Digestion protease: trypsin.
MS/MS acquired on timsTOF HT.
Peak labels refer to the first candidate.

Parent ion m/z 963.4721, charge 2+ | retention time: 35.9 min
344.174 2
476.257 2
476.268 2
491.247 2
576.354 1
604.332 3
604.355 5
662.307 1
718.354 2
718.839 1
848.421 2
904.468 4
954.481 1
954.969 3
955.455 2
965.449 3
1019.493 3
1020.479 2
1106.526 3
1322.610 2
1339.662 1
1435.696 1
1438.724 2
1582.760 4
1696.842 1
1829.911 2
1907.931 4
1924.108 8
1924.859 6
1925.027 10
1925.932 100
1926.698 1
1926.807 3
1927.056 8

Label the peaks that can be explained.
{"1925.932": "prec", "604.355": "y5", "904.468": "y9", "1582.760": "y15", "1106.526": "y11", "1019.493": "y10", "954.969": "prec-NH3++", "604.332": "b5", "491.247": "b4", "848.421": "y16++", "718.354": "y14++", "476.257": "y4", "1322.610": "y13", "1435.696": "y14"}

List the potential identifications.
TEIFISESN[Deamidated]GGADKPGFR
Posterior probability: 99%

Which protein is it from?
Protease complex subunit PrcB family protein (D1632_14570, A0A3M7L7Q8), residues 30 to 47.

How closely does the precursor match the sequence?
Theoretical m/z 963.4656; mass error +6.7 ppm.

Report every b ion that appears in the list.
b4 and b5.

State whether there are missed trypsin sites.
No missed sites.